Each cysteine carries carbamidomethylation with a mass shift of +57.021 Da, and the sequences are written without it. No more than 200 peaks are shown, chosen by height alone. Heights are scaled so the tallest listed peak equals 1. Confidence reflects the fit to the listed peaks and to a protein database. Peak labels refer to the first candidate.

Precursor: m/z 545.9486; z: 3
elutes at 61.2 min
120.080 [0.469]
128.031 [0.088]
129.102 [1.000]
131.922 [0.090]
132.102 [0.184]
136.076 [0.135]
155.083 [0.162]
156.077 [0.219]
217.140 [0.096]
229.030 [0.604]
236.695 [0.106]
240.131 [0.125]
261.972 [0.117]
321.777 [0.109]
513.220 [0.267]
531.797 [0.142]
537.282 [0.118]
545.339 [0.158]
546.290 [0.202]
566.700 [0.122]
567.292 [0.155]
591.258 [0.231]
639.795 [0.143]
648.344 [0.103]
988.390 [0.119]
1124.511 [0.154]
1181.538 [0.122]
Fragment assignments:
- b9^2, 513.220
- b11^2, 591.258
- y1, 132.102
- b10, 1124.511
- b12^2, 639.795
- b11, 1181.538
Peptide call: KHNEETGDNVGPLII, 0.90
Matched intensity: 20%; Cleavages seen: 5 of 14; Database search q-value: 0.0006; Protein: CDGSH iron-sulfur domain-containing protein 1 (CISD1, Q9NZ45); Residues: 89-103; Organism: Homo sapiens; Precursor neutral mass: 1634.824 Da; Residues the ladder does not order: K1-N9

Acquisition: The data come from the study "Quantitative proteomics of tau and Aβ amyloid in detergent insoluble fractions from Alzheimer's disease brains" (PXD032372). Derived from Homo sapiens. 1% sarkosyl extraction of frontal cortex, 100,000g pellet, trypsin or Lys-N digestion, stable isotope labelled standards, label-free LC-MS/MS on Orbitrap. Experimental condition: material: frontal cortex; clinical group: Alzheimer's disease. Proteins were proteolysed with Lys-N. The spectra come from Orbitrap Eclipse, and fragmentation was by HCD.